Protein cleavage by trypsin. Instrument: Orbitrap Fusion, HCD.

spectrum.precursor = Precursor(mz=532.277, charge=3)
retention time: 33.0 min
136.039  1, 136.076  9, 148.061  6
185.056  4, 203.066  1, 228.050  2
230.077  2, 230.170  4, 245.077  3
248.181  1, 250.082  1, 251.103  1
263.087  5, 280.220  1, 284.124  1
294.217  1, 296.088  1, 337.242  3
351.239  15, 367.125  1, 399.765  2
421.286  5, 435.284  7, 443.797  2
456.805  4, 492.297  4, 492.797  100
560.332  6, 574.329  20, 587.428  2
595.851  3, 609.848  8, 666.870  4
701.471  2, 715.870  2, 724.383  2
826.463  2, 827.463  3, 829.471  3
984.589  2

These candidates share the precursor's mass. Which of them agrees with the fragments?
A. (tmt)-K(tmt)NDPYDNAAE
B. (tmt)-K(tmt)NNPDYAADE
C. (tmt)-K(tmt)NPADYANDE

The answer is C, (tmt)-K(tmt)NPADYANDE. Matches among the b and y ions: 6 for A, 8 for B and 14 for C.

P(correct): 0.99
Fragment ions: 136.076 -> imm(Y), 148.061 -> y1, 230.077 -> internal ND, 230.170 -> whole tag, 245.077 -> y2-H2O, 263.087 -> y2, 284.124 -> internal PAD, 294.217 -> b1++, 351.239 -> b2++, 399.765 -> b3++, 435.284 -> b4++, 492.797 -> b5++, 574.329 -> b6++, 587.428 -> b1, 609.848 -> b7++, 666.870 -> b8++, 701.471 -> b2, 715.870 -> b9-NH3++, 724.383 -> b9++, 984.589 -> b5